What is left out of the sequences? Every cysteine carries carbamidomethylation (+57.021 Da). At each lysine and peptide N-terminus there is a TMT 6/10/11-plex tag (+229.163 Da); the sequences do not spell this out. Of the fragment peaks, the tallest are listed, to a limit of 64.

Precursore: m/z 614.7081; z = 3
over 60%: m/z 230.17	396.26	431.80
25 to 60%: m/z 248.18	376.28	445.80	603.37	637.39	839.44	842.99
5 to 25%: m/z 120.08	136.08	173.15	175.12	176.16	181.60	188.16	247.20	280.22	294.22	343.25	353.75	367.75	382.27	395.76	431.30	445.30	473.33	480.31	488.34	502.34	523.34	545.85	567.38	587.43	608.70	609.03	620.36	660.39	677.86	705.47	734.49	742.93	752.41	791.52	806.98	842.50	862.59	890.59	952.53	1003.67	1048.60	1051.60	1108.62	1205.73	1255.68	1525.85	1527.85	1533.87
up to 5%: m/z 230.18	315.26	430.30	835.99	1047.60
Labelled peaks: 120.08 immonium F | 230.17 whole tag | 294.22 b1++ | 367.75 b2++ | 376.28 y1 | 396.26 b3++ | 445.80 b4++ | 502.34 b5++ | 523.34 y2 | 545.85 b6++ | 587.43 b1 | 603.37 b7++ | 608.70 prec-H2O+++ | 609.03 prec-NH3+++ | 620.36 y3-NH3 | 637.39 y3 | 660.39 b8++ | 734.49 b2 | 752.41 y4 | 791.52 b3 | 839.44 y5 | 862.59 a4 | 890.59 b4 | 952.53 y6 | 1003.67 b5 | 1051.60 y7 | 1108.62 y8 | 1205.73 b7 | 1255.68 y9
Peptide call: KFGVLSDNFK
Confidence: firm
Could also be: nothing close
Calculated monoisotopic mass: 1841.1020 Da; Mass error: +0.3 ppm; Intensity explained: 61%; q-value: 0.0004; Protein match: Amidophosphoribosyltransferase (Ppat, P35433); Location: 372-381; Observed mass: 1841.102 Da; Order taken from the database: none

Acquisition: Origin (species): Rattus norvegicus. Experimental condition: material: whole brain. Enzyme used for proteolysis: trypsin. Setup: Orbitrap Fusion, HCD.